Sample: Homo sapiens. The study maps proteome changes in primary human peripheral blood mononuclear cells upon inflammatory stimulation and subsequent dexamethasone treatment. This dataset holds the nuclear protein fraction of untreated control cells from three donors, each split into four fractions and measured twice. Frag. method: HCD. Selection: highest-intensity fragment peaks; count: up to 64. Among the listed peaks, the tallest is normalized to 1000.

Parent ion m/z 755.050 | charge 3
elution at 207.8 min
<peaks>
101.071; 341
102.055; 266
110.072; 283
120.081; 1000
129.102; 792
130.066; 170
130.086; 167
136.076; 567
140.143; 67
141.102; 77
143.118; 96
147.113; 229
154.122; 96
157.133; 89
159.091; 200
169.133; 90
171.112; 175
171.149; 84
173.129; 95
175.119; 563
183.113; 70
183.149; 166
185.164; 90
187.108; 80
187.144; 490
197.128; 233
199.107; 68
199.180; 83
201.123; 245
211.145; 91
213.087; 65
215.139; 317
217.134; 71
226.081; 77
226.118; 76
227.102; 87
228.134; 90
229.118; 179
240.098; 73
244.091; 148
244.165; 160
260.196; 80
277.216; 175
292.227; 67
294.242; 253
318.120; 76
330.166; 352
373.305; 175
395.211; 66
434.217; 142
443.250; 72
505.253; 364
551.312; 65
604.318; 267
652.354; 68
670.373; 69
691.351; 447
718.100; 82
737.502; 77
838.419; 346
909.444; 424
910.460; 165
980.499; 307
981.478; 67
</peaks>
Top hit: TLDLVQLEQNEAAFSVAVC[Carbamidomethyl]R, probability 0.99
Mods: carbamidomethylation on C19; Monoisotopic mass: 2262.1314 Da; Intensity explained: 57%; Protein: Splicing factor 3B subunit 3 (SF3B3, Q15393); Order not shown by the fragments: T1-L2, V5-Q6, L7-E11, V18-C19
Annotated peaks: 101.071 (Imm-Q); 102.055 (Imm-E); 120.081 (Imm-F); 143.118 (internal VA-CO); 171.112 (internal VA); 175.119 (y(1)+); 187.108 (internal SV); 187.144 (a(2)+); 197.128 (b(2)-H2O+); 201.123 (internal LD-CO); 215.139 (b(2)+); 226.081 (internal NE-H2O); 228.134 (internal VQ); 229.118 (internal LD); 244.091 (internal NE); 318.120 (y(2)-NH3+); 330.166 (b(3)+); 434.217 (y(3)+); 443.250 (b(4)+); 505.253 (y(4)+); 604.318 (y(5)+); 652.354 (b(6)-H2O+); 670.373 (b(6)+); 691.351 (y(6)+); 838.419 (y(7)+); 909.444 (y(8)+); 980.499 (y(9)+)